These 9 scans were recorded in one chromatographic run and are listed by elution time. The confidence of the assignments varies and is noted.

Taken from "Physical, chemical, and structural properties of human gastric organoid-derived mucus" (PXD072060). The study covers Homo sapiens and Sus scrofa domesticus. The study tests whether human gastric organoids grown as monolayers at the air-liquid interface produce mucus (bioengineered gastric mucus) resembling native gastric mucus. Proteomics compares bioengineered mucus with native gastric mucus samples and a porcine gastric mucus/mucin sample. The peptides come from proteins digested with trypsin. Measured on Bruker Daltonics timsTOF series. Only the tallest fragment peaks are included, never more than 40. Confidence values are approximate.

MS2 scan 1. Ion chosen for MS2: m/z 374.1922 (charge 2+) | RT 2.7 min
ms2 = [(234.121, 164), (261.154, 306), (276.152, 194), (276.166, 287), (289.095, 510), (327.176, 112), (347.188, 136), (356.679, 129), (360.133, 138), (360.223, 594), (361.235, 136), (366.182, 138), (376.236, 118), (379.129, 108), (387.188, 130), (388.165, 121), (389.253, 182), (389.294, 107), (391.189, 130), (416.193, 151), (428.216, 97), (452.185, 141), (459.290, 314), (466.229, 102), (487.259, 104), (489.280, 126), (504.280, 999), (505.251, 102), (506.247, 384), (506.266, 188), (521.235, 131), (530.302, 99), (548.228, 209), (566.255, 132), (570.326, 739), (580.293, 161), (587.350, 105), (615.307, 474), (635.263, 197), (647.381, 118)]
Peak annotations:
y3+: 261.154
b2+: 289.095
y4+: 360.223
b3+: 388.165
y5+: 459.290
y6-NH3+: 570.326
y6+: 587.350
Plausible peptides:
- C[Carbamidomethyl]QVVGGK (strong)
Calculated monoisotopic mass: 746.3745 Da
Precursor mass error: -6.2 ppm
Explained intensity: 31%
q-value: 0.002
Organism: Homo sapiens

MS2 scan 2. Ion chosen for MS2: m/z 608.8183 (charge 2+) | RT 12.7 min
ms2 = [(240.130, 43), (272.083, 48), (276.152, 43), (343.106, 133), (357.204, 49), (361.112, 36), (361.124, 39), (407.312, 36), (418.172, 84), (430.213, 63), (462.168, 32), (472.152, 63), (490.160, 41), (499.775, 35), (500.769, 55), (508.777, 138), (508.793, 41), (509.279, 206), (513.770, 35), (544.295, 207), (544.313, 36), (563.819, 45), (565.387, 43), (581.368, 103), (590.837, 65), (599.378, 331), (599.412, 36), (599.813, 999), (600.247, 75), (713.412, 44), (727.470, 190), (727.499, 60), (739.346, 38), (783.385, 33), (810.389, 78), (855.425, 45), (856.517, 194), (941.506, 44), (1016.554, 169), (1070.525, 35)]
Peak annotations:
y2+: 276.152
y11++: 544.295
precursor-H2O++: 599.813
y7+: 713.412
b9-H2O+: 810.389
b11+: 1070.525
Plausible peptides:
- EMVGSGPGLIEK (weak)
- EMVGSGGPLIEK (very weak)
Two adjacent residues could be the other way round.

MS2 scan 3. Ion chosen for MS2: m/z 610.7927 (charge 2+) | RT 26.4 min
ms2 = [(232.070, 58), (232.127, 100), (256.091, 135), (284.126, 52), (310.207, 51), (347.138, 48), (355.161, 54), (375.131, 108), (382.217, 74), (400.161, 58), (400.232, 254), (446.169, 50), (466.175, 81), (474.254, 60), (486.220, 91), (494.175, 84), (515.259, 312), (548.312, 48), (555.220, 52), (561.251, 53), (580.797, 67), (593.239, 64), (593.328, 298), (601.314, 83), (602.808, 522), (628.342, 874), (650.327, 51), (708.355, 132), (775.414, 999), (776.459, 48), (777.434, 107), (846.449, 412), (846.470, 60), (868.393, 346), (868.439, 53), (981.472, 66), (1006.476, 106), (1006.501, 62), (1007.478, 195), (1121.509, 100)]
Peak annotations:
a3+: 347.138
b3+: 375.131
y3-H2O+: 382.217
y3+: 400.232
b4+: 446.169
int DC[Carbamidomethyl]AF: 494.175
y4+: 515.259
y9++: 561.251
b5+: 593.239
y5+: 628.342
y6+: 775.414
y7+: 846.449
y8+: 1006.476
y9+: 1121.509
Plausible peptides:
- VDC[Carbamidomethyl]AFLDQPR (very strong)
Calculated monoisotopic mass: 1219.5656 Da
Precursor mass error: +4.3 ppm
Explained intensity: 55%
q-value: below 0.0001

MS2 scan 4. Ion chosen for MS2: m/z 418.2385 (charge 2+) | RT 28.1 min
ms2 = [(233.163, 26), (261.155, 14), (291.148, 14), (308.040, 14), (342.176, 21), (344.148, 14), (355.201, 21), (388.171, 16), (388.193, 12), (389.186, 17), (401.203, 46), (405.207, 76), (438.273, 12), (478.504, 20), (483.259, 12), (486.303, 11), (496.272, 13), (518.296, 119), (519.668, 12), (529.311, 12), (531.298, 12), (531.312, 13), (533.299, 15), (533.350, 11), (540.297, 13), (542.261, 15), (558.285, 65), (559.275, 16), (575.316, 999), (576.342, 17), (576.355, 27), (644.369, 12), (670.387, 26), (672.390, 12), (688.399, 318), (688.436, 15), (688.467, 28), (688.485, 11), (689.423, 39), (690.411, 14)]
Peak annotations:
a2+: 233.163
b2+: 261.155
int GLTE: 401.203
y3+: 405.207
y4+: 518.296
y5-NH3+: 558.285
y5+: 575.316
y6-H2O+: 670.387
y6+: 688.399
Plausible peptides:
- FLGLTER (moderate)

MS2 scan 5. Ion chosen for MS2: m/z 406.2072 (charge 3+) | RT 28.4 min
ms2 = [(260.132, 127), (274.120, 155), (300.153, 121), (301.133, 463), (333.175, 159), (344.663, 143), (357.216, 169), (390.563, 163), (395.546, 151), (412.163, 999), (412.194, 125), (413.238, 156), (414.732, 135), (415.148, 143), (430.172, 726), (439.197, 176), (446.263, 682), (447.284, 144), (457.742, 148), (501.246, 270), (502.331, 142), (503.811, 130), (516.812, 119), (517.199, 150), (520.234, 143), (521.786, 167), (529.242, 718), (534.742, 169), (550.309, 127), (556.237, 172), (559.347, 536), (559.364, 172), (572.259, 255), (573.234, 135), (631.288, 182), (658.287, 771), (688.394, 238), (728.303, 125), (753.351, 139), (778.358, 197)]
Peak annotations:
b2+: 301.133
y3+: 333.175
b3-H2O+: 412.163
int ILDA: 413.238
b3+: 430.172
y4+: 446.263
a4+: 501.246
b4+: 529.242
y5+: 559.347
b5+: 658.287
y6+: 688.394
b6-H2O+: 753.351
Plausible peptides:
- HYEVEILDAK (strong)
Calculated monoisotopic mass: 1215.6136 Da
Precursor mass error: -11.3 ppm
Explained intensity: 58%
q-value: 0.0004

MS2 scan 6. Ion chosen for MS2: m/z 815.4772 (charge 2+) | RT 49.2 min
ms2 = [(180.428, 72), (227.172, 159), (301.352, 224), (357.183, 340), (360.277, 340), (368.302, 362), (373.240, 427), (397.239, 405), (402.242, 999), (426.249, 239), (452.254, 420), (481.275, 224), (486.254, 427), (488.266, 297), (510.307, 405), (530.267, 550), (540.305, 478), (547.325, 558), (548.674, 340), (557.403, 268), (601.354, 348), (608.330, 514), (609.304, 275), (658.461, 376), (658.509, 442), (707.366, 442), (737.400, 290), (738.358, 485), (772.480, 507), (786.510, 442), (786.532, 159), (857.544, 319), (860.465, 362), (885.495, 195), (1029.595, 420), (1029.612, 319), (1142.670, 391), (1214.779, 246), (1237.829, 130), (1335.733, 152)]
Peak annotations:
b5+: 488.266
y5+: 557.403
b6+: 601.354
y7+: 786.510
y8+: 857.544
y10+: 1029.595
y11+: 1142.670
Plausible peptides:
- SVTLSLDGAQTVVVIK (strong)
Calculated monoisotopic mass: 1628.9349 Da
Precursor mass error: +3.0 ppm
Explained intensity: 17%
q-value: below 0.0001
Organism: Homo sapiens

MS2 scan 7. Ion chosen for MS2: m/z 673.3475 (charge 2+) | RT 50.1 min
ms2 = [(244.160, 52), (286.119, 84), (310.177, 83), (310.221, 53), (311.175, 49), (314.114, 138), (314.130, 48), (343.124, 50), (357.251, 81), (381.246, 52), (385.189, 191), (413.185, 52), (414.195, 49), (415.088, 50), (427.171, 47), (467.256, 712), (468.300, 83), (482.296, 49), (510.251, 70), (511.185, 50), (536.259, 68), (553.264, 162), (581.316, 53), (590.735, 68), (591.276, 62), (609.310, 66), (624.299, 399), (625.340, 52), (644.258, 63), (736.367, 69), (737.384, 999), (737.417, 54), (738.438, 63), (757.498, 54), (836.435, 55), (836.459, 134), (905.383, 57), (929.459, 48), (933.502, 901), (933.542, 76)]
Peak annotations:
y2+: 310.177
b9-NH3++: 510.251
y4+: 553.264
b10-H2O++: 591.276
y5+: 624.299
Plausible peptides:
- EVKDLHAENYK (strong)
Calculated monoisotopic mass: 1344.6674 Da
Precursor mass error: +9.7 ppm
Explained intensity: 14%
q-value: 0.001

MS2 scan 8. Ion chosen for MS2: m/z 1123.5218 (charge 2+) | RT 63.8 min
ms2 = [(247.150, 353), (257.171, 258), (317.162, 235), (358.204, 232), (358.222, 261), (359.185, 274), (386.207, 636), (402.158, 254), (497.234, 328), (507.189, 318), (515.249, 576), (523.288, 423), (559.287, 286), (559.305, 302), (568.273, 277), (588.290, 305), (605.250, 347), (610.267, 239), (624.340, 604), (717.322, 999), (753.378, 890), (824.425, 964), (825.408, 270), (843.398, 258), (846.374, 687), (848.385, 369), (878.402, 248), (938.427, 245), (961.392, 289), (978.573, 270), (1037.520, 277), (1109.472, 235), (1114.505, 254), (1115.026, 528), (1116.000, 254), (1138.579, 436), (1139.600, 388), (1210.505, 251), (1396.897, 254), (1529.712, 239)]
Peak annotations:
y3-H2O+: 358.204
b5+: 386.207
b6-H2O+: 497.234
b6+: 515.249
y4+: 523.288
b7-H2O+: 568.273
y5+: 624.340
b8+: 717.322
y6+: 753.378
y7+: 824.425
b9+: 846.374
b10+: 961.392
y10+: 1037.520
precursor-H2O++: 1114.505
precursor-NH3++: 1115.026
y11+: 1138.579
y14+: 1529.712
Plausible peptides:
- GGSAIEAMEDFTGGVAETFQTK (very strong)
Calculated monoisotopic mass: 2245.0209 Da
Precursor mass error: +3.6 ppm
Explained intensity: 57%
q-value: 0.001
Organism: Homo sapiens

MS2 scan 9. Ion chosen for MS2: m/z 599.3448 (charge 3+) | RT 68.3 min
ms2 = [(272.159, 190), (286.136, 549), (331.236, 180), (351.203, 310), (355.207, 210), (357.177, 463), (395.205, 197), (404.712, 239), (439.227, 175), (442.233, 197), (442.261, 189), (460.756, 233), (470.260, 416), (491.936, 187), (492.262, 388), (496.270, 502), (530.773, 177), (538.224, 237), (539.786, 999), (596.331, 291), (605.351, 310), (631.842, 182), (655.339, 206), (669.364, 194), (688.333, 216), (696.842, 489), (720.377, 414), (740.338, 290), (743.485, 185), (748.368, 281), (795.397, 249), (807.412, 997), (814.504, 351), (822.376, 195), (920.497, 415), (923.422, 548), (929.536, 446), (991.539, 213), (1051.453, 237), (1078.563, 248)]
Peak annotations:
b3+: 286.136
y3+: 331.236
b4+: 357.177
b5+: 470.260
b8+: 655.339
y8+: 814.504
y9+: 929.536
Plausible peptides:
- DVAAIAGGLVDAEALVALK (strong)
Calculated monoisotopic mass: 1795.0091 Da
Precursor mass error: +1.9 ppm
Explained intensity: 20%
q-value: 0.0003
Probable second peptide in the scan: VADALTNAVAHVDDMPNALSALSDLHAHK/5 at m/z 600.10, with y3+ 355.207, y5+ 605.351, y6+ 720.377, y7+ 807.412, y8+ 920.497, y10+ 1078.563